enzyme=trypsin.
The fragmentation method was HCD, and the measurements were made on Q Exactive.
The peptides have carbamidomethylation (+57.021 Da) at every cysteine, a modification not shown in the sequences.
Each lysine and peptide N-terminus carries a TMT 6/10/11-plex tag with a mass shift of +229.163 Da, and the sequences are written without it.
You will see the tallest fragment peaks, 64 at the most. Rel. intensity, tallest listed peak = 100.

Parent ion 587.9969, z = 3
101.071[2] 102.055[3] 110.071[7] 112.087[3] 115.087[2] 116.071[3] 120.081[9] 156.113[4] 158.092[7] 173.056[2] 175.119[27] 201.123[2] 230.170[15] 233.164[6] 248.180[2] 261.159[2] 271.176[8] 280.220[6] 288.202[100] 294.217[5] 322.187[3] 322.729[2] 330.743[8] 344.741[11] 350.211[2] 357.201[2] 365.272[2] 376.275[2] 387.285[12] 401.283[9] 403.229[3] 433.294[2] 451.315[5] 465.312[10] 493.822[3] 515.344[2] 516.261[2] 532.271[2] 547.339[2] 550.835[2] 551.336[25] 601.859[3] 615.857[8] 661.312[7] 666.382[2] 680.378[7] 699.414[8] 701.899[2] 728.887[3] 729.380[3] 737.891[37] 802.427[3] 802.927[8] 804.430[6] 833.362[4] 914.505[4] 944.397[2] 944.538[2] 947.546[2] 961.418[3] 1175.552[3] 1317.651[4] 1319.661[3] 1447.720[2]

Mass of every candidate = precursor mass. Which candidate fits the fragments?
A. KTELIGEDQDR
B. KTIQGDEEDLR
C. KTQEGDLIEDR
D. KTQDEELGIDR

Answer: B (KTIQGDEEDLR).

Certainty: secure
Peak identities:
ion	m/z
y2	288.20
b9^2	737.89
y1	175.12
b6^2	551.34
whole tag	230.17
b2^2	344.74
b4^2	465.31
b3^2	401.28
b7^2	615.86
y2-NH3	271.18
b8^2	680.38
y1-NH3	158.09
y5	661.31
b1^2	294.22
y7	833.36
Imm-E	102.06
b9-NH3^2	729.38
Imm-R-NH3	112.09
y3	403.23
b5^2	493.82
y10	1175.55
y8	961.42
b9-H2O^2	728.89
y8-NH3	944.40
Imm-Q	101.07
internal GD	173.06
y4	532.27